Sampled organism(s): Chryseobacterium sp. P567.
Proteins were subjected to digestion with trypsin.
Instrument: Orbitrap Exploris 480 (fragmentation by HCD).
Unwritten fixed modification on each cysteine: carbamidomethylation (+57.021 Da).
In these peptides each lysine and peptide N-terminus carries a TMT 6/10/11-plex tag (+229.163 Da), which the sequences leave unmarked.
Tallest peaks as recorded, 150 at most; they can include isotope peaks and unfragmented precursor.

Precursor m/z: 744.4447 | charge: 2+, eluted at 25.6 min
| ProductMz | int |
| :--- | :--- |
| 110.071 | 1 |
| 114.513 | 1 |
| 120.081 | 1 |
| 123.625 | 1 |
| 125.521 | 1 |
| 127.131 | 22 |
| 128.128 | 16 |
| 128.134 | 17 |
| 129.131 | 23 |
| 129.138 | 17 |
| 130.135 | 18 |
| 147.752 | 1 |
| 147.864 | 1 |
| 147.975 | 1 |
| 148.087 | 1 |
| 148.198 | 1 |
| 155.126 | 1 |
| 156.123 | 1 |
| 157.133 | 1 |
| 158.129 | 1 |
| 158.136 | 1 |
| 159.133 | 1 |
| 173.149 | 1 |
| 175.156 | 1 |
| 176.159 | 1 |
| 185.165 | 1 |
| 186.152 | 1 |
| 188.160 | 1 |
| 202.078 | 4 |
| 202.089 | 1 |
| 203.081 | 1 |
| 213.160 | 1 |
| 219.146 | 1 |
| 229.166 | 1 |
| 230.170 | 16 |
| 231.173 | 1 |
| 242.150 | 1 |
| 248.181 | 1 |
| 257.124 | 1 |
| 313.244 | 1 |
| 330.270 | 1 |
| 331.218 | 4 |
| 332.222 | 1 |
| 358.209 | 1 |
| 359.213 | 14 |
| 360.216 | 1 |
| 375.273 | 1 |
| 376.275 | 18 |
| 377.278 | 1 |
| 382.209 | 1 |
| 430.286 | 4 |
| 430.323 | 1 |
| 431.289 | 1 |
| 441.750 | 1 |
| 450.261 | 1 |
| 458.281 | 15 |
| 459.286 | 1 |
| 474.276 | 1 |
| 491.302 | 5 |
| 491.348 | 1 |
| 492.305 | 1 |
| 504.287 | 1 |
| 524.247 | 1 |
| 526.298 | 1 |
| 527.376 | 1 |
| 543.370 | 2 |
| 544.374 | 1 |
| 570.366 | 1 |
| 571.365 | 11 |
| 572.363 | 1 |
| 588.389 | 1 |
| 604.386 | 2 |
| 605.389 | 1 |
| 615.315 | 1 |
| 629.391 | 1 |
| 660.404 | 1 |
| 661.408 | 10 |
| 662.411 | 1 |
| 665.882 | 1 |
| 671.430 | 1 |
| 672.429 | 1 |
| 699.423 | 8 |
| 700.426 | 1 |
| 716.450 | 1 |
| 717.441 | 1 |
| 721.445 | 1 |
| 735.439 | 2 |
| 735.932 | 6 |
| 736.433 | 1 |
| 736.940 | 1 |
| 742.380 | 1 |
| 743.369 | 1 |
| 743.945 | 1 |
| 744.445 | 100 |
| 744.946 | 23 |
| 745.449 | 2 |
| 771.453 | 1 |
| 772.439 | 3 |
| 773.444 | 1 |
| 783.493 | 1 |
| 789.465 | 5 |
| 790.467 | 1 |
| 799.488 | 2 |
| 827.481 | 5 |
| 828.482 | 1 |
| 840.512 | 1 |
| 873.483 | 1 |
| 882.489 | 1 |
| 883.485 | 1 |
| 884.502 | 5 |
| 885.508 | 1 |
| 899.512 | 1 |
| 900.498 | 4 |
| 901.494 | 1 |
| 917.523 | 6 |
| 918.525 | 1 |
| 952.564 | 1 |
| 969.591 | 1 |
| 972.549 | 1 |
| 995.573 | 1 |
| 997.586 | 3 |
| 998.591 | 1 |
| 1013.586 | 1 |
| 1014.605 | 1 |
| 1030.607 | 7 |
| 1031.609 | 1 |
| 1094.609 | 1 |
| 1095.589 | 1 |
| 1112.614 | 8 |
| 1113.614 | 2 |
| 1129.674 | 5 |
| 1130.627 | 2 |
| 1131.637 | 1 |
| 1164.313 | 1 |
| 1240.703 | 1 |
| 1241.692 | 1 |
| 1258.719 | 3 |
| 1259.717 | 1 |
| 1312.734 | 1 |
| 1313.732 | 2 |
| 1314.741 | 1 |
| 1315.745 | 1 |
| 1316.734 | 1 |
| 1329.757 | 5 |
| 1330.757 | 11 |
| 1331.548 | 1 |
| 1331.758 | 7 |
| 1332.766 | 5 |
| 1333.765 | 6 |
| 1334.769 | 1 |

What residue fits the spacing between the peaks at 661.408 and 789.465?
The two peaks differ by 128.057; this matches glutamine (Q), residue mass 128.059.

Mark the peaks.
| m/z | ion |
|---|---|
| 744.445 | precursor++ |
| 129.131 | reporter ion |
| 744.946 | precursor++ isotope |
| 127.131 | reporter ion |
| 376.275 | y1 |
| 130.135 | reporter ion |
| 129.138 | reporter ion |
| 128.134 | reporter ion |
| 128.128 | reporter ion |
| 230.170 | intact tag |
| 458.281 | b2 |
| 359.213 | b1 |
| 571.365 | b3 |
| 661.408 | y4 |
| 699.423 | b4 |
| 1112.614 | b8 |
| 1030.607 | y7 |
| 735.932 | precursor-NH3++ |
| 917.523 | y6 |
| 827.481 | b5 |
| 789.465 | y5 |
| 491.302 | y2 |
| 1129.674 | y8 |
| 884.502 | b6 |
| 430.286 | a2 |
| 900.498 | y6-NH3 |
| 331.218 | a1 |
| 997.586 | b7 |
| 772.439 | y5-NH3 |
| 543.370 | a3 |
| 735.439 | precursor-H2O++ |
| 604.386 | y3 |
| 1113.614 | b8 isotope |
| 745.449 | precursor++ 2nd isotope |
| 799.488 | a5 |
| 899.512 | y6-H2O |
| 671.430 | a4 |
| 1031.609 | y7 isotope |
| 736.433 | precursor-NH3++ isotope |
| 828.482 | b5 isotope |
| 771.453 | y5-H2O |
| 700.426 | b4 isotope |
| 459.286 | b2 isotope |
| 969.591 | a7 |
| 377.278 | y1 isotope |
| 918.525 | y6 isotope |
| 662.411 | y4 isotope |
| 1095.589 | b8-NH3 |
| 360.216 | b1 isotope |
| 790.467 | y5 isotope |
| 231.173 | intact tag isotope |
| 885.508 | b6 isotope |
| 998.591 | b7 isotope |
| 901.494 | y6-NH3 isotope |
| 773.444 | y5-NH3 isotope |
| 474.276 | y2-NH3 |
| 450.261 | y6-H2O++ |
| 257.124 | QQ internal |
| 492.305 | y2 isotope |
| 544.374 | a3 isotope |
| 1013.586 | y7-NH3 |
| 185.165 | VI-CO internal |
| 431.289 | a2 isotope |
| 672.429 | a4 isotope |
| 332.222 | a1 isotope |
| 1094.609 | b8-H2O |
| 605.389 | y3 isotope |
| 242.150 | IQ internal |
| 736.940 | precursor-NH3++ 2nd isotope |
| 213.160 | VI internal |

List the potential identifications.
* EVIQQGIDK (prob. 99%)

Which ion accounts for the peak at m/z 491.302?
The ion y2 gives the peak at m/z 491.302; it corresponds to the last 2 residues (DK), charge 1+.